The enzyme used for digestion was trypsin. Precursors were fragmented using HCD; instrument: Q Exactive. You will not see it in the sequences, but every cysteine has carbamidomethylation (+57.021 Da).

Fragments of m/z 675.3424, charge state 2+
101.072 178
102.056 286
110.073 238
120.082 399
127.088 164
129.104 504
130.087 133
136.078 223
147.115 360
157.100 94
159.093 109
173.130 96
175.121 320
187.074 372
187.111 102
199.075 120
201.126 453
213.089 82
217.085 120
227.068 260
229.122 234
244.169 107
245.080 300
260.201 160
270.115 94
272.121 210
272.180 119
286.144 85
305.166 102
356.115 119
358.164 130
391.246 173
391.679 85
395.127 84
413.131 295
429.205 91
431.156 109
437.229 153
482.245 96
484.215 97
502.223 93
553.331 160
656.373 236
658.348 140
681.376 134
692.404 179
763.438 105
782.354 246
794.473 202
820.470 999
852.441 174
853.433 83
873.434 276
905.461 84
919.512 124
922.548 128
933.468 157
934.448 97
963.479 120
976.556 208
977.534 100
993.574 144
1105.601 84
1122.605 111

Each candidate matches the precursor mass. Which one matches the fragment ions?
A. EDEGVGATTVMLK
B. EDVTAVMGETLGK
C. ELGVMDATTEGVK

The answer is A.

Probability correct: 99%
Ions assigned:
  147.115 y1 +K
  260.201 y2 +L
  391.246 y3 +M
  692.404 y6 +TTV
  763.438 y7 +A
  820.470 y8 +G
  919.512 y9 +V
  976.556 y10 +G
  1105.601 y11 +E
  245.080 b2 +ED
  129.104 y1-H2O
  130.087 y1-NH3
  227.068 b2-H2O
  356.115 b3-H2O
  413.131 b4-H2O
  102.056 a1
  217.085 a2
  286.144 internal-EGV